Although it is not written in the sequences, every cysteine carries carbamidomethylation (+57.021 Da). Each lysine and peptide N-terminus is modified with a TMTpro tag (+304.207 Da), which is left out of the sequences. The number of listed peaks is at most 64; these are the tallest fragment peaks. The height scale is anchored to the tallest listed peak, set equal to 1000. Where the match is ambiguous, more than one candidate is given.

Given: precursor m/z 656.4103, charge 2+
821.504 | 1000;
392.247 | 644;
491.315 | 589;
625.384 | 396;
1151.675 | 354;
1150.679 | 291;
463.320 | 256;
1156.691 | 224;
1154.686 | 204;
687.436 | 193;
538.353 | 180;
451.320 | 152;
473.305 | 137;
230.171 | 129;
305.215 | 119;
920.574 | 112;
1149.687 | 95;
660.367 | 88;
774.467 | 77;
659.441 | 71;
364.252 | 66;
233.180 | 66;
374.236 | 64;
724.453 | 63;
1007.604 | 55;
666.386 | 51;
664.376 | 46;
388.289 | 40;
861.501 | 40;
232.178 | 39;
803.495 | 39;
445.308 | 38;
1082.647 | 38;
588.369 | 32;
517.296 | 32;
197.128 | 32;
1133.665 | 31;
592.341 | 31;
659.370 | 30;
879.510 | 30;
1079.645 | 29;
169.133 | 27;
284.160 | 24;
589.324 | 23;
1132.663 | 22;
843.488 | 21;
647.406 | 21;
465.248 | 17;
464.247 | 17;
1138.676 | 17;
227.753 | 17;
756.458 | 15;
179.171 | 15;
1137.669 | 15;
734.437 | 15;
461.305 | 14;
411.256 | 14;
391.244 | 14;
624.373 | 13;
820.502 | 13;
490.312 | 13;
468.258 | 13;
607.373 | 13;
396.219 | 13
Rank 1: SVPVSSK [0.99]
Molecular formula: C46[13C]14H104N10[15N]4O17
Theoretical neutral mass: 1310.8055 Da
Error: +0.4 ppm
Share of listed intensity explained: 66%
Cleavages seen: 6 of 6
Organism: Homo sapiens
Neutral mass: 1310.806 Da
Residues whose order the peaks leave open: none
Peak identities:
169.133	internal-VP-CO
197.128	internal-VP
284.160	internal-PVS
305.215	tag ion
364.252	a1
392.247	b1
411.256	y5 2+
451.320	y1
463.320	a2
473.305	b2-H2O
491.315	b2
538.353	y2
588.369	b3
607.373	y3-H2O
625.384	y3
647.406	parent-H2O 2+
659.441	a4
687.436	b4
724.453	y4
756.458	b5-H2O
774.467	b5
803.495	y5-H2O
821.504	y5
843.488	b6-H2O
861.501	b6
920.574	y6

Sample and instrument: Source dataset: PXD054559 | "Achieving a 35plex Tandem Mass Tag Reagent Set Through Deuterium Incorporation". The sample material stems from Homo sapiens. Sample details: material: cells. Peptides were produced with trypsin as the protease. Fragmentation: HCD.